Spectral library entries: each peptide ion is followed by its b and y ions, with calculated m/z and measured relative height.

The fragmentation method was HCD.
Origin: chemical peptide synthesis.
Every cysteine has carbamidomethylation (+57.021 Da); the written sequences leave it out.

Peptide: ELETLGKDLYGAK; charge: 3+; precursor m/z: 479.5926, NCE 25
147.113 60 y1, 218.150 30 y2, 219.621 40 y4(2+), 243.134 50 b2, 275.171 180 y3, 397.724 50 y7(2+)
426.235 879 y8(2+), 438.235 310 y4, 482.777 619 y9(2+), 533.301 999 y10(2+), 551.319 70 y5, 597.822 879 y11(2+)
654.364 70 y12(2+), 666.346 190 y6, 851.462 130 y8, 964.546 20 y9

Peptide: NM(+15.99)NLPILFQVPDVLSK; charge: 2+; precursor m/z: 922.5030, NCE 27
234.145 30 y2, 262.086 220 b2, 347.229 50 y3, 376.129 300 b3, 446.297 20 y4, 489.213 420 b4
586.265 10 b5, 658.377 310 y6, 678.400 60 y12(2+), 699.349 40 b6, 734.942 20 y13(2+), 757.445 90 y7
812.433 50 b7, 885.504 70 y8, 959.502 30 b8, 1032.572 170 y9, 1087.560 20 b9, 1145.656 150 y10
1186.629 60 b10, 1258.741 30 y11, 1355.793 999 y12, 1468.877 40 y13, 1582.920 60 y14

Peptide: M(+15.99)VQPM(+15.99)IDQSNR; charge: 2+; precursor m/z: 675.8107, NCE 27
247.111 190 b2, 289.162 10 y2, 375.170 480 b3, 376.194 30 y3, 440.203 10 y7(2+), 488.729 170 y8(2+)
504.252 60 y4, 552.759 80 y9(2+), 619.279 110 y5, 732.363 50 y6, 879.399 20 y7, 976.452 999 y8
1104.510 150 y9

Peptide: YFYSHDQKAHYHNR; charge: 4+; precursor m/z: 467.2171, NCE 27
213.614 10 y3(2+), 289.162 20 y2, 295.146 20 y4(2+), 311.139 90 b2, 351.849 10 y8(3+), 363.675 30 y5(2+)
399.194 30 y6(2+), 426.221 50 y3, 435.878 220 y10(3+), 464.889 260 y11(3+), 519.243 999 y12(3+), 527.271 50 y8(2+)
568.266 779 y13(3+), 584.784 100 y9(2+), 589.284 60 y4, 639.289 20 b10(2+), 653.313 90 y10(2+), 696.829 150 y11(2+)
726.343 20 y5, 778.361 30 y12(2+), 813.320 10 b6

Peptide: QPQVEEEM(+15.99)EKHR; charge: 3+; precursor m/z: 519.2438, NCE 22
423.200 91 y6(2+), 487.722 227 y7(2+), 552.243 999 y8(2+), 601.777 454 y9(2+), 665.806 227 y10(2+)

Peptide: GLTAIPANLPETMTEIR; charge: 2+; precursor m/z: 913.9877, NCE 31
171.113 20 b2, 175.119 10 y1, 272.160 80 b3, 288.203 30 y2, 343.198 190 b4, 456.282 40 b5
488.742 10 y8(2+), 686.350 40 y12(2+), 750.381 30 y6, 976.477 270 y8, 1089.561 40 y9, 1203.604 40 y10
1274.641 40 y11, 1371.694 999 y12, 1484.778 30 y13